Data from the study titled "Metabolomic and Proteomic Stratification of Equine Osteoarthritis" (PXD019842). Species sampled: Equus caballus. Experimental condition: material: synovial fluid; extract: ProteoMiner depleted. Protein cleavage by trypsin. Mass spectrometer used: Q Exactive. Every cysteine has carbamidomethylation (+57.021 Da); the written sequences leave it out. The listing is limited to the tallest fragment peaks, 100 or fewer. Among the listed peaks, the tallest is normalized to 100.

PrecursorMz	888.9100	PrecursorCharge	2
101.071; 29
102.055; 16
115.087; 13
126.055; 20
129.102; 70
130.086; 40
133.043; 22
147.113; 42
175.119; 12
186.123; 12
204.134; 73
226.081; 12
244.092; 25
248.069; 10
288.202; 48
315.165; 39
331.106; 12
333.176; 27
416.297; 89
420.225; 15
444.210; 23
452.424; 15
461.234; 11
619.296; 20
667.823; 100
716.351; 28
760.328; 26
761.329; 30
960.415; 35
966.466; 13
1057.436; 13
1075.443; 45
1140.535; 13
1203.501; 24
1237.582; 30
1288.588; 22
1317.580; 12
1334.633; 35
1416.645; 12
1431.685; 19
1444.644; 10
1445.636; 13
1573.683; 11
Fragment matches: y_1 +K 147.113 | y_2 +G 204.134 | y_3 +E 333.176 | y_4 +Q 461.234 | b_2 +EN 244.092 | b_8 960.415 | b_9 +D 1075.443 | b_10 +Q 1203.501 | b_12 +LQ 1444.644 | b_13 +E 1573.683 | y_1-18 129.102 | y_1-17 130.086 | y_2-18 186.123 | y_3-18 315.165 | y_4-17 444.210 | b_2-18 226.081 | b_9-18 1057.436 | a_1 102.055 | a_12 1416.645 | immonium Q 101.071 | b_12 13C 1445.636
Call: ENPRNFSDDQLQEGK
Est. probability: 99%
Calculated mass: 1775.8075 Da
Mass error: -1.1 ppm
Explained intensity: 49%
Bond coverage: 8 of 14
Protein's organism: Equus caballus